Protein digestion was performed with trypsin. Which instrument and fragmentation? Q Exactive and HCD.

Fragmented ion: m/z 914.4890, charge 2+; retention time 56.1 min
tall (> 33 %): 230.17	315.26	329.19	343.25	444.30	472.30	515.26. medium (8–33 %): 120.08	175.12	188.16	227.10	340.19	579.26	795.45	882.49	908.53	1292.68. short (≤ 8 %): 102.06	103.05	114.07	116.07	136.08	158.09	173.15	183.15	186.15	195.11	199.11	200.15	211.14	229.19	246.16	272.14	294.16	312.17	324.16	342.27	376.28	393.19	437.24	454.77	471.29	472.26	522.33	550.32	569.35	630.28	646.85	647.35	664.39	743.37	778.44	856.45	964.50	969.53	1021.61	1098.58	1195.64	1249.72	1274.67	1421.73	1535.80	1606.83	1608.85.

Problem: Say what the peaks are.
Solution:
y1+: 175.12
y2+: 246.16
y3+: 393.19
y5+: 579.26
y13++: 743.37
b1+: 343.25
b2+: 472.30
b3+: 569.35
b5+: 795.45
b6+: 908.53
b7+: 1021.61
b9+: 1249.72
y1-NH3+: 158.09
y3-CH4SO+: 329.19
y5-CH4SO+: 515.26
y6-CH4SO+: 630.28
y8-CH4SO+: 856.45
y9-CH4SO+: 969.53
y10-CH4SO+: 1098.58
y11-CH4SO+: 1195.64
y12-CH4SO+: 1292.68
y13-CH4SO+: 1421.73
a1+: 315.26
a2+: 444.30
p-CH4SO++: 882.49
internal-PP: 195.11
internal-EP-CO: 199.11
internal-EP: 227.10
internal-EPP: 324.16
internal-PEL: 340.19
internal-PPEL: 437.24
internal-PPELI: 550.32
Imm-E: 102.06
cleaved tag: 230.17

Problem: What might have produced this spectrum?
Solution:
1. (tmt)-LEPPELILDAN(deam)M(ox)AR - fairly confident, 95%

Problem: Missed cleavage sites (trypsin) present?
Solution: No.

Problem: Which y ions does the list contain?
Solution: y1, y2, y3, y5 and y13.

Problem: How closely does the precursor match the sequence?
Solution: Theory gives m/z 914.4898; the error is then -0.9 ppm.

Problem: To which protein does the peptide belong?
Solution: Titin (Ttn, A2ASS6), residues 19002 to 19015.